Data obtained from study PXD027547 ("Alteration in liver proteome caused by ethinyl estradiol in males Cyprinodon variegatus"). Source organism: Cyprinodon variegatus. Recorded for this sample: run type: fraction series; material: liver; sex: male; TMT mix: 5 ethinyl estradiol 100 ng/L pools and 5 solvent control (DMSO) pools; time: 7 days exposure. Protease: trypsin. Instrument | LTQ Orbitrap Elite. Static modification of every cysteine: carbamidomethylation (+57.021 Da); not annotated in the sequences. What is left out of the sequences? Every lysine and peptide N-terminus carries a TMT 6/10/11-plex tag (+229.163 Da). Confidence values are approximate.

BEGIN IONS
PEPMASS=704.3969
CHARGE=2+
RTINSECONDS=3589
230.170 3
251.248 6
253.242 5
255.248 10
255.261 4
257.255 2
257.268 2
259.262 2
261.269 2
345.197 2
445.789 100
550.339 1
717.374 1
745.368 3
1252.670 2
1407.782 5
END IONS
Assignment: DASGGQLSSK (0.90)
Mods: only the fixed ones | Elemental formula: C53[13C]8H104N14[15N]2O21 | Calculated mass: 1406.7771 Da | Precursor mass error: +1.5 ppm | Share of listed intensity explained: 10% | Bonds covered: 3 of 9 | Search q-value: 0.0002 | Measured neutral mass: 1406.779 Da | Residues the ladder does not order: A2-Q6, S8-K10
Interpreted peaks: {"1407.782": "precursor", "230.170": "tag ion", "745.368": "b6", "345.197": "b1", "550.339": "y3", "717.374": "a6"}